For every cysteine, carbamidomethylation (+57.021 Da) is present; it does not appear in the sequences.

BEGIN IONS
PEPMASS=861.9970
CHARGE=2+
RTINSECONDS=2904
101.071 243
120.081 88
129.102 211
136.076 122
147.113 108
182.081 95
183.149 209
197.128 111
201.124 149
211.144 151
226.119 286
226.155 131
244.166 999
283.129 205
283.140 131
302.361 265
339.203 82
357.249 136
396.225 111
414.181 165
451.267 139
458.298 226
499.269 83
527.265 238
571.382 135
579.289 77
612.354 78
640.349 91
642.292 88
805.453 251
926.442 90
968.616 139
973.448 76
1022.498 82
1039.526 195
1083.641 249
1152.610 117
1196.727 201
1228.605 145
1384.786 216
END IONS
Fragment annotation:
imm(Q)	101.071
y1-H2O	129.102
y1	147.113
a2	183.149
b2	211.144
internal-PQ	226.119
y2-H2O	226.155
y2	244.166
internal-PQG	283.140
b3	339.203
y3	357.249
b4	396.225
internal-PQGM	414.181
y4	458.298
a5	499.269
b5	527.265
y5	571.382
a6	612.354
b6	640.349
internal-PQGMID	642.292
y15++	805.453
b9	926.442
y9	968.616
b10-NH3	1022.498
b10	1039.526
y10	1083.641
b11	1152.610
y11	1196.727
y13	1384.786
Best match: LPQGMIDGNLLITLPK - very strong
Modifications: none | Formula: C78H135N19O22S | Monoisotopic mass: 1721.9750 Da | Mass error: +2.6 ppm | Explained intensity: 79% | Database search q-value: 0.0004 | Residues whose order the peaks leave open: G8-N9

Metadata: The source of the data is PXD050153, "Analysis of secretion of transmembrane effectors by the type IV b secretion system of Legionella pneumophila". In terms of species, the sample is from Legionella pneumophila. Digest: trypsin. These are HCD spectra acquired on Q Exactive.